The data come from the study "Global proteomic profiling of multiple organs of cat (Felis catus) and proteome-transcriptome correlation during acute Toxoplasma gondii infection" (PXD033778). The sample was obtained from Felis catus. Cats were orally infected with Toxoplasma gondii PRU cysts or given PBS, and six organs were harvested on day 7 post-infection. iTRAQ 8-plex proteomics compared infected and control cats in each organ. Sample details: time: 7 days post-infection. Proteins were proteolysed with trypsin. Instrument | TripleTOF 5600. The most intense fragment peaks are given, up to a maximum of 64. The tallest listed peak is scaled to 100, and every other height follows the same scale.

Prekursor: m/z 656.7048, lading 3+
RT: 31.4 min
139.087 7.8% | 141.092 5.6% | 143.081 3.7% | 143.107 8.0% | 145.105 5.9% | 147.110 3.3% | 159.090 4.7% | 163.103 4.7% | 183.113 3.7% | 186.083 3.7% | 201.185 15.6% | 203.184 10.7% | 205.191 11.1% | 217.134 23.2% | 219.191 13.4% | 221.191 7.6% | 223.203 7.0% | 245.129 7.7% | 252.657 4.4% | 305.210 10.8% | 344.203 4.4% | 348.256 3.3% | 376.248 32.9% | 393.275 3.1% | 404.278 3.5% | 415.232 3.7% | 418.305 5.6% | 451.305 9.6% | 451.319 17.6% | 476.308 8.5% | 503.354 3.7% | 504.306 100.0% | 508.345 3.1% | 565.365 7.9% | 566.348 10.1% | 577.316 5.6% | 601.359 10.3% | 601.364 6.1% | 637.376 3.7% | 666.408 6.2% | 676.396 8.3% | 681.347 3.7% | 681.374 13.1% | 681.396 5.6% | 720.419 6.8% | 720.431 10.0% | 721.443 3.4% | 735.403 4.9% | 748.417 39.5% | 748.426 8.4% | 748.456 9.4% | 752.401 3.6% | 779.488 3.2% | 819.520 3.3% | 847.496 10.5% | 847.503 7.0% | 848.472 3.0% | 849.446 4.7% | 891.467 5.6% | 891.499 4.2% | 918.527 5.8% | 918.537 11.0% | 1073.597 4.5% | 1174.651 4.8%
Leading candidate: (itraq8)-AQPFVAAANIDDK(itraq8) - high, 99%
Chemical formula: C74[13C]14H142N22[15N]2O26; Monoisotopic mass: 1967.0937 Da; Explained intensity: 44%; Backbone bonds with an ion: 10 of 12; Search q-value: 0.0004; From protein: PDZ and LIM domain protein 3 (PDLIM3, A0ABI7X357); Protein's organism: Felis catus; Precursor neutral mass: 1967.093 Da
Peak labels:
305.21  cleaved tag
348.26  a1
376.25  b1
415.23  int PFVA
451.32  y1
476.31  a2
504.31  b2
566.35  y2
601.36  b3
681.37  y3
720.43  a4
748.43  b4
847.50  b5
891.47  y5-NH3
918.54  b6
1174.65  b9